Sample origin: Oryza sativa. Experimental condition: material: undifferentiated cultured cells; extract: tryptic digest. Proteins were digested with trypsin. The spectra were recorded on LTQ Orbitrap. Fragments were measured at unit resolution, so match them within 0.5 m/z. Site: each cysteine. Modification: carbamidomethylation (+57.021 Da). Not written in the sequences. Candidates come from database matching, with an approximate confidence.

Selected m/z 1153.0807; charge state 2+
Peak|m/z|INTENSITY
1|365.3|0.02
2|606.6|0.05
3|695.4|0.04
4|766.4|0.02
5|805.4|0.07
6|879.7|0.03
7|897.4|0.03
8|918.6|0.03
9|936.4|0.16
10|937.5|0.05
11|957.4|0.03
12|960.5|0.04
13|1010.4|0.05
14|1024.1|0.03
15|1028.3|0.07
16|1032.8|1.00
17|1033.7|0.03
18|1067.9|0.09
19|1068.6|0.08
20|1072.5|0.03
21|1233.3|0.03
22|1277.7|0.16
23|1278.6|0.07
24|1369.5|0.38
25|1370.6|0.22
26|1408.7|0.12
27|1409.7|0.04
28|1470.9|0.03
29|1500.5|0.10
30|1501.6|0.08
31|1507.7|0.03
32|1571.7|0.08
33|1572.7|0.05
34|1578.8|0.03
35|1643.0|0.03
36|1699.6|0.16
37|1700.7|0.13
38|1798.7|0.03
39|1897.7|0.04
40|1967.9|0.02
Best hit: VAAPPAVGAAMPSLDFDTSVFNK (prob. 99%)
Mods: none | Error: +0.4 ppm | Share of listed intensity explained: 73% | Backbone bonds with an ion: 10 of 22 | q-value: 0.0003 | Measured neutral mass: 2304.147 Da
Identified fragments: 695.4: y6; 957.4: y8; 1072.5: y9; 1369.5: y12; 1500.5: y13; 1571.7: y14; 1699.6: y16; 1032.8: y20(2+); 1067.9: y21(2+); 805.4: b10; 936.4: b11; 1897.7: b20; 918.6: b11-H2O; 937.5: b11+i; 1370.6: y12+i; 1501.6: y13+i; 1572.7: y14+i; 1700.7: y16+i